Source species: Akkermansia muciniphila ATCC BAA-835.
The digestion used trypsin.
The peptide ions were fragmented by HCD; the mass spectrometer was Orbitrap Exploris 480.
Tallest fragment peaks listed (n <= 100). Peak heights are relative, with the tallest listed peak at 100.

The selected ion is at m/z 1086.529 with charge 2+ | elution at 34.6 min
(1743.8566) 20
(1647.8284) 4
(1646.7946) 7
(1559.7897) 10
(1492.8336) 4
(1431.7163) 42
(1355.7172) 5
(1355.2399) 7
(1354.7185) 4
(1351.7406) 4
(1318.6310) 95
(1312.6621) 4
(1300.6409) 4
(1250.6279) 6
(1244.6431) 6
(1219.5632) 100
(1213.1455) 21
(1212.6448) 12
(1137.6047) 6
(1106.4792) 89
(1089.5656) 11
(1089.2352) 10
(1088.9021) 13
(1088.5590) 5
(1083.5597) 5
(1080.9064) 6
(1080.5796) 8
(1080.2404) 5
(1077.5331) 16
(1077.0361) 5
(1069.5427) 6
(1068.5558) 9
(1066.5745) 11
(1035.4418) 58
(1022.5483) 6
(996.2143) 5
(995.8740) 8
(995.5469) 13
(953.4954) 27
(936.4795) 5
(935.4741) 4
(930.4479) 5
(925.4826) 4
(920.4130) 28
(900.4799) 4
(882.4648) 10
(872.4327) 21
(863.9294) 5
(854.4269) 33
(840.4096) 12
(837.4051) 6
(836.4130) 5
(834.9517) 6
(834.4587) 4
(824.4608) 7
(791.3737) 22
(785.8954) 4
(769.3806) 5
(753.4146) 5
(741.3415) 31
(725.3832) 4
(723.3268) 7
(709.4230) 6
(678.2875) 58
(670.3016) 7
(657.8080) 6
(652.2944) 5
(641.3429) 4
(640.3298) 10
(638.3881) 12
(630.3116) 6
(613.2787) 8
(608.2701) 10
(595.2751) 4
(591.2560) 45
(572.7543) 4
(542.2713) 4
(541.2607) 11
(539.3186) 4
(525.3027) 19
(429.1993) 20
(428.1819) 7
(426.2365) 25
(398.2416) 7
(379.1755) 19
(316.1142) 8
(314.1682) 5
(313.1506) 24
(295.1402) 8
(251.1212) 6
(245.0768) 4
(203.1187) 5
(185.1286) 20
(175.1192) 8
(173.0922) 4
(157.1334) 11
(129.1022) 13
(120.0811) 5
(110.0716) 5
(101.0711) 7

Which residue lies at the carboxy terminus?
R = arginine.

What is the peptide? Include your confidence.
* LAEDPSQIVLADEISPDTCR, almost certain, 99%

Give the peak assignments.
- 101.0711: Imm-Q
- 157.1334: a2
- 175.1192: y1
- 185.1286: b2
- 245.0768: int. ED
- 295.1402: int. PSQ-H2O
- 313.1506: int. PSQ
- 314.1682: b3
- 316.1142: int. AED
- 379.1755: y3
- 426.2365: int. PSQI
- 429.1993: b4
- 525.3027: int. PSQIV
- 591.2560: y5
- 595.2751: b6-H2O
- 613.2787: b6
- 638.3881: int. PSQIVL
- 678.2875: y6
- 723.3268: b7-H2O
- 741.3415: b7
- 791.3737: y7
- 836.4130: b8-H2O
- 837.4051: b8-NH3
- 854.4269: b8
- 872.4327: y16++
- 920.4130: y8
- 953.4954: b9
- 1035.4418: y9
- 1066.5745: b10
- 1077.5331: precursor-H2O++
- 1106.4792: y10
- 1219.5632: y11
- 1318.6310: y12
- 1431.7163: y13
- 1646.7946: y15
- 1743.8566: y16